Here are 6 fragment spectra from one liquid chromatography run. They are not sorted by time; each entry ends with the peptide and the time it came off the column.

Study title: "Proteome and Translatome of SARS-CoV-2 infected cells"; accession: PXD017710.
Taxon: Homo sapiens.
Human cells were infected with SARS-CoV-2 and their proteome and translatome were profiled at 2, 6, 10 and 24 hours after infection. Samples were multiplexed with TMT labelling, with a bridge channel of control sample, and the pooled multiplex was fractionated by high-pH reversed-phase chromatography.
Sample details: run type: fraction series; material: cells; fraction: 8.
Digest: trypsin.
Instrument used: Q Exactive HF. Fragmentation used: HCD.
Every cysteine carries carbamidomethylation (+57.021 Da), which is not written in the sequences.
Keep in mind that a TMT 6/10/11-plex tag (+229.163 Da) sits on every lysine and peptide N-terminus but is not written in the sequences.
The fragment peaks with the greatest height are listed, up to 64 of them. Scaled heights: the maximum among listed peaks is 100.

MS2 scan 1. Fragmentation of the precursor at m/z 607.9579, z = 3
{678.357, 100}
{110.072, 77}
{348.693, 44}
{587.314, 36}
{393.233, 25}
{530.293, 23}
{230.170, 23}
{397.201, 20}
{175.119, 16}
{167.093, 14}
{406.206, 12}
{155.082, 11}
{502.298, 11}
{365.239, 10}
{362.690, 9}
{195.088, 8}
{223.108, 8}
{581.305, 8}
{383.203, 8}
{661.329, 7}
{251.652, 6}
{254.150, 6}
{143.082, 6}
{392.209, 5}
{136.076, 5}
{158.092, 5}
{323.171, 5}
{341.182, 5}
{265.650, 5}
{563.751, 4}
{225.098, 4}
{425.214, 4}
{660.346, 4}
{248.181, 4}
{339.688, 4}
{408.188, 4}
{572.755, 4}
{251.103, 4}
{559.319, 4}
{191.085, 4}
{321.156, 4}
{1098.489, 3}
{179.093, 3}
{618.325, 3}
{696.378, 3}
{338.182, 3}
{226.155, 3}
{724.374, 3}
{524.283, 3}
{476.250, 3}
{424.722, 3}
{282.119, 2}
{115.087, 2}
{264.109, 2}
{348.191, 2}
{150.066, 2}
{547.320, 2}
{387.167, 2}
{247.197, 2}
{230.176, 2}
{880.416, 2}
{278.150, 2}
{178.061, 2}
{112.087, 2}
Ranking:
1. YHGHSMSDPGVSYR - 0.99
Peaks accounted for: y(6)+ at 678.36 | imm. H at 110.07 | b(3)+ at 587.31 | b(1)+ at 393.23 | b(2)+ at 530.29 | intact tag at 230.17 | y(1)+ at 175.12 | HG-CO internal at 167.09 | b(5)++ at 406.21 | PG internal at 155.08 | a(2)+ at 502.30 | a(1)+ at 365.24 | b(4)++ at 362.69 | HG internal at 195.09 | SY-CO internal at 223.11 | y(5)+ at 581.31 | y(6)-NH3+ at 661.33 | PGV internal at 254.15 | imm. Y at 136.08 | y(1)-NH3+ at 158.09 | PGVS internal at 341.18 | b(2)++ at 265.65 | b(8)-H2O++ at 563.75 | HS internal at 225.10 | y(3)+ at 425.21 | y(6)-H2O+ at 660.35 | y(3)-NH3+ at 408.19 | b(8)++ at 572.76 | SY internal at 251.10 | a(3)+ at 559.32 | y(2)-NH3+ at 321.16 | y(10)+ at 1098.49 | a(4)+ at 696.38 | y(2)+ at 338.18 | b(4)+ at 724.37 | y(4)+ at 524.28 | GHS internal at 282.12 | GHS-H2O internal at 264.11 | y(8)+ at 880.42 | imm. R-NH3 at 112.09
tR = 19.0 min

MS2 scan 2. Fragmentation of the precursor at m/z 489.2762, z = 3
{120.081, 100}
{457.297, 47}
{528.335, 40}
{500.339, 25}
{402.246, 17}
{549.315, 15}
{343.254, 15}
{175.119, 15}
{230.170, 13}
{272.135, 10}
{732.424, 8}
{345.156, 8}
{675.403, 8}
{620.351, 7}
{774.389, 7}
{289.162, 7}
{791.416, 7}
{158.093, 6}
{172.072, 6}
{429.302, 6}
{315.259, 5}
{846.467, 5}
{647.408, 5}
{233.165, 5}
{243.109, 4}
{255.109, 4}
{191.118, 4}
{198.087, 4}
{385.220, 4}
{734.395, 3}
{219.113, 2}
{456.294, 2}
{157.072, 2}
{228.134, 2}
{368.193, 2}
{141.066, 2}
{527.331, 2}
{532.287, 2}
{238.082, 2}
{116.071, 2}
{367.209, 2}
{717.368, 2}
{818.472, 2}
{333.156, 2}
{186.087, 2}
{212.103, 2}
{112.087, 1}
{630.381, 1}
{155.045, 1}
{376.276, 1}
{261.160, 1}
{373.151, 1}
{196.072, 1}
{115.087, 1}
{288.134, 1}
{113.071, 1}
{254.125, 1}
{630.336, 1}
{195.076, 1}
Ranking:
1. LNAFGNAFLNR - 0.99
Peaks accounted for: imm. F at 120.08 | b(2)+ at 457.30 | b(3)+ at 528.34 | a(3)+ at 500.34 | y(3)+ at 402.25 | y(4)+ at 549.32 | b(1)+ at 343.25 | y(1)+ at 175.12 | intact tag at 230.17 | y(2)-NH3+ at 272.14 | b(5)+ at 732.42 | b(4)+ at 675.40 | y(5)+ at 620.35 | y(7)-NH3+ at 774.39 | y(2)+ at 289.16 | y(7)+ at 791.42 | y(1)-NH3+ at 158.09 | GN internal at 172.07 | a(2)+ at 429.30 | a(1)+ at 315.26 | b(6)+ at 846.47 | a(4)+ at 647.41 | FL-CO internal at 233.17 | GNA internal at 243.11 | AF-CO internal at 191.12 | y(3)-NH3+ at 385.22 | y(6)+ at 734.40 | AF internal at 219.11 | LN internal at 228.13 | y(4)-NH3+ at 532.29 | y(6)-NH3+ at 717.37 | a(6)+ at 818.47 | NAF internal at 333.16 | NA internal at 186.09 | imm. R-NH3 at 112.09 | FL internal at 261.16
tR = 97.1 min

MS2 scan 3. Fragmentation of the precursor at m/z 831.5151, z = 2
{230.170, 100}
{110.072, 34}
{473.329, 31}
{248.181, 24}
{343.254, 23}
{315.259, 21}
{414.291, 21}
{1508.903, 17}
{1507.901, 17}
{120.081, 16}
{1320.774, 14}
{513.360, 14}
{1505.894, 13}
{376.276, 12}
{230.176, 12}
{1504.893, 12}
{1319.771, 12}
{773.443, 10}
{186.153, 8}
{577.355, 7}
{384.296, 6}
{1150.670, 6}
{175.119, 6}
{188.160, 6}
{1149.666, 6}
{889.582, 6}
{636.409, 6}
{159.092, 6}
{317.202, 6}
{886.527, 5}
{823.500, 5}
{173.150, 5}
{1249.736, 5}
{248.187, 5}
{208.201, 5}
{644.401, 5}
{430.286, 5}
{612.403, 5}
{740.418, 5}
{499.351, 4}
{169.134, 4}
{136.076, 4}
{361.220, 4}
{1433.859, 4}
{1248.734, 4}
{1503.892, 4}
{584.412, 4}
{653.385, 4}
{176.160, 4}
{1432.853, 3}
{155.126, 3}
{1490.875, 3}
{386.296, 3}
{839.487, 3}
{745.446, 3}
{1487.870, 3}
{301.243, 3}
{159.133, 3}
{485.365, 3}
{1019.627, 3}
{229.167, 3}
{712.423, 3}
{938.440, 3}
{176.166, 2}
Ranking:
1. IAVMELFRPK - 0.99
Peaks accounted for: intact tag at 230.17 | y(2)+ at 473.33 | b(1)+ at 343.25 | a(1)+ at 315.26 | b(2)+ at 414.29 | imm. F at 120.08 | y(9)+ isotope at 1320.77 | b(3)+ at 513.36 | y(1)+ at 376.28 | y(9)+ at 1319.77 | b(5)+ at 773.44 | y(7)+ isotope at 1150.67 | y(7)+ at 1149.67 | y(5)+ at 889.58 | b(6)+ at 886.53 | y(8)+ isotope at 1249.74 | b(4)+ at 644.40 | y(3)-NH3+ at 612.40 | y(8)+ at 1248.73 | a(2)+ at 386.30 | a(5)+ at 745.45 | a(3)+ at 485.37
tR = 110.9 min

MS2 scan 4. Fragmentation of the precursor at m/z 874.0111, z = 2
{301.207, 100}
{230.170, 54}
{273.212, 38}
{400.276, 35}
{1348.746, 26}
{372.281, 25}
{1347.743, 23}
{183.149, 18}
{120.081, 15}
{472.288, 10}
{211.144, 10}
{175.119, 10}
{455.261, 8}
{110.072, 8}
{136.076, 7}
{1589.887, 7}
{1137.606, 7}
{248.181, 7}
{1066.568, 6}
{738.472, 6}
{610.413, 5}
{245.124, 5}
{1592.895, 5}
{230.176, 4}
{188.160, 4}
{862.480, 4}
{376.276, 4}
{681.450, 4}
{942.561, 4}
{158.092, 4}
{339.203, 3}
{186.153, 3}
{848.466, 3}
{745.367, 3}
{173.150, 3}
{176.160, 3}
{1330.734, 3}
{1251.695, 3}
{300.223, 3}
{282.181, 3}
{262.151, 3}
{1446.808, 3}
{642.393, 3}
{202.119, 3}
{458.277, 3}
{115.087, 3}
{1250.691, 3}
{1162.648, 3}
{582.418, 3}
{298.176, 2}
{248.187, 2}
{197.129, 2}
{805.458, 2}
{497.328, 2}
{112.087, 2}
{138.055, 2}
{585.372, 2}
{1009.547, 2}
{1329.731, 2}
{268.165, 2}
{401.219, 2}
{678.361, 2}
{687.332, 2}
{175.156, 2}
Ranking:
1. AVPLAGFGYGLPISR - 0.99
Peaks accounted for: b(1)+ at 301.21 | intact tag at 230.17 | a(1)+ at 273.21 | b(2)+ at 400.28 | y(13)+ isotope at 1348.75 | a(2)+ at 372.28 | y(13)+ at 1347.74 | PL-CO internal at 183.15 | imm. F at 120.08 | y(4)+ at 472.29 | PL internal at 211.14 | y(1)+ at 175.12 | y(4)-NH3+ at 455.26 | imm. Y at 136.08 | y(11)+ at 1137.61 | y(10)+ at 1066.57 | b(6)+ at 738.47 | b(4)+ at 610.41 | y(2)-NH3+ at 245.12 | y(8)+ at 862.48 | b(5)+ at 681.45 | b(8)+ at 942.56 | y(1)-NH3+ at 158.09 | PLAG internal at 339.20 | y(13)-H2O+ isotope at 1330.73 | y(12)+ isotope at 1251.70 | PLA internal at 282.18 | y(2)+ at 262.15 | y(14)+ at 1446.81 | y(6)+ at 642.39 | y(12)+ at 1250.69 | b(10)+ at 1162.65 | a(4)+ at 582.42 | PIS internal at 298.18 | VP internal at 197.13 | y(7)+ at 805.46 | b(3)+ at 497.33 | imm. R-NH3 at 112.09 | y(5)+ at 585.37 | y(9)+ at 1009.55 | y(13)-H2O+ at 1329.73 | GLP internal at 268.17
tR = 122.0 min

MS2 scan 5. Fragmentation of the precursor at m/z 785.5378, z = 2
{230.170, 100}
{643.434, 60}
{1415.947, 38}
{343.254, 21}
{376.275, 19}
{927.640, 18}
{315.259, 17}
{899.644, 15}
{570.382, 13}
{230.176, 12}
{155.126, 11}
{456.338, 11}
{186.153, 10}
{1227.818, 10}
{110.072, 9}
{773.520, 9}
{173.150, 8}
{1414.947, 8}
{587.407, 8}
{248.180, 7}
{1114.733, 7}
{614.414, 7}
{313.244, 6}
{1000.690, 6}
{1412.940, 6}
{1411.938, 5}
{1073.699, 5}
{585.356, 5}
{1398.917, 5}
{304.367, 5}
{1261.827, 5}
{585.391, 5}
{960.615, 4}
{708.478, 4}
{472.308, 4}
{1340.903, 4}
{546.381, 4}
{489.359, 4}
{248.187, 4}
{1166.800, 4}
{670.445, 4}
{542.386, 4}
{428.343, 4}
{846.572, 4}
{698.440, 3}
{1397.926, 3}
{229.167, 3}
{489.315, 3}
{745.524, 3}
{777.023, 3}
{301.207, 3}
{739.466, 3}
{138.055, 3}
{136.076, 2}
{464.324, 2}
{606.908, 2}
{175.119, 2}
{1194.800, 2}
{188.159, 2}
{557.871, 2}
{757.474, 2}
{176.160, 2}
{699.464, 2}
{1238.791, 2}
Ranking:
1. ILNKPGLK - 0.95
Peaks accounted for: intact tag at 230.17 | y(4)+ at 643.43 | b(1)+ at 343.25 | y(1)+ at 376.28 | b(4)+ at 927.64 | a(1)+ at 315.26 | a(4)+ at 899.64 | b(3)+ at 570.38 | b(2)+ at 456.34 | y(7)+ at 1227.82 | y(6)+ at 1114.73 | y(7)++ at 614.41 | y(5)+ at 1000.69 | LNK internal at 585.39 | y(3)+ at 546.38 | y(2)+ at 489.36 | a(7)+ at 1166.80 | a(3)+ at 542.39 | a(2)+ at 428.34 | prec-NH3++ at 777.02 | b(4)++ at 464.32 | b(7)+ at 1194.80 | y(6)++ at 557.87
tR = 62.5 min

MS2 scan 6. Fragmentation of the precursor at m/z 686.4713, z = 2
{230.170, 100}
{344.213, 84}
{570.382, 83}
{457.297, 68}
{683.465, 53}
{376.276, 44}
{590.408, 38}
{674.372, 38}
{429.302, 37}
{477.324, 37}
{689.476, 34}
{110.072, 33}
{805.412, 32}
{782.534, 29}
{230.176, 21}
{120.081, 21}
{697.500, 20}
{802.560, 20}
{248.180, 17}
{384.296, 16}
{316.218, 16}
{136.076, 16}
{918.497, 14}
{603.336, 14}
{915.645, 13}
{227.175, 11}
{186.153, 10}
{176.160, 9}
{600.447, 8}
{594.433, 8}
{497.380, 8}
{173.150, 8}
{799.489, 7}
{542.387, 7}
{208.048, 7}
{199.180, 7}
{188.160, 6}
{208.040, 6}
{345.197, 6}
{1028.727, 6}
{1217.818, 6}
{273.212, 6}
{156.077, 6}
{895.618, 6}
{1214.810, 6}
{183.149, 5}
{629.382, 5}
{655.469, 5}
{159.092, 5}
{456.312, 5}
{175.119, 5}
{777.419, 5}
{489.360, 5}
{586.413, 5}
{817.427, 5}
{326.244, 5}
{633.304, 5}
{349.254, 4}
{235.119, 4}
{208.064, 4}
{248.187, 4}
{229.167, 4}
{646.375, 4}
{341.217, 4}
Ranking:
1. NILIVLTK - 0.99
Peaks accounted for: intact tag at 230.17 | b(1)+ at 344.21 | b(3)+ at 570.38 | b(2)+ at 457.30 | b(4)+ at 683.47 | y(1)+ at 376.28 | y(3)+ at 590.41 | a(2)+ at 429.30 | y(2)+ at 477.32 | y(4)+ at 689.48 | b(5)+ at 782.53 | y(5)+ at 802.56 | a(1)+ at 316.22 | y(6)+ at 915.65 | IL internal at 227.18 | a(3)+ at 542.39 | IL-CO internal at 199.18 | y(7)+ at 1028.73 | b(6)+ at 895.62 | a(4)+ at 655.47 | LIV internal at 326.24
tR = 116.1 min